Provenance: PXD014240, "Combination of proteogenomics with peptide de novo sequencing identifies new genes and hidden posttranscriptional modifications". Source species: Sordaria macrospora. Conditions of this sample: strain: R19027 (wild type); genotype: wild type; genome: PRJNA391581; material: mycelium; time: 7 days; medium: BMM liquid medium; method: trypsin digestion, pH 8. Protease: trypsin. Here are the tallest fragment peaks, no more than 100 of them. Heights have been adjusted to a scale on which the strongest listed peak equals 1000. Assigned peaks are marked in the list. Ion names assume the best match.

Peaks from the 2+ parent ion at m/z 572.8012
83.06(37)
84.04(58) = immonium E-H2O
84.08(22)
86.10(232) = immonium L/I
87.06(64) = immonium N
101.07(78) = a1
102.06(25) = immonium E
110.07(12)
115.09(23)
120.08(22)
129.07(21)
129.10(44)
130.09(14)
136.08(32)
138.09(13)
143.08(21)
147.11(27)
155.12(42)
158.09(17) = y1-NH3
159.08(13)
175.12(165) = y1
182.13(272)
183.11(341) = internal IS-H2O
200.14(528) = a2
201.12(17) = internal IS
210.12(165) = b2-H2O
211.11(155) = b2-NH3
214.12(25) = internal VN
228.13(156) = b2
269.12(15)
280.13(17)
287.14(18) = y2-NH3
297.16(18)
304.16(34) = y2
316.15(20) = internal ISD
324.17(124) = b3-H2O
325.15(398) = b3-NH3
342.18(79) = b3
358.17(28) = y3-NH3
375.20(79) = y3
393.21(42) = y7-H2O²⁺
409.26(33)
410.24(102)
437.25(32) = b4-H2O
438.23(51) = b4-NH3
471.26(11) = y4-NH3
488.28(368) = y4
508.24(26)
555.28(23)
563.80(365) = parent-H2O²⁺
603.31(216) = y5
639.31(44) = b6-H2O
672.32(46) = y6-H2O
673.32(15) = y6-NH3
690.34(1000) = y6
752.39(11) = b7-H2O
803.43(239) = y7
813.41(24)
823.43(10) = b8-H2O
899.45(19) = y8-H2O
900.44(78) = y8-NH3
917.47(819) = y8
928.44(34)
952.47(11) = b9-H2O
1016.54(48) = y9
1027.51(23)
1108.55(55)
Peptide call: QVNISDLAER
How sure: 0.99
Competing matches: -
Error: -0.5 ppm
Share of listed intensity explained: 86%
Backbone bonds with an ion: 9 of 9
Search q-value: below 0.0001
Protein: Uncharacterized protein (SMACR_00867, A0A8S9A678)
Location: 604-613
Species: Sordaria macrospora
Order taken from the database: none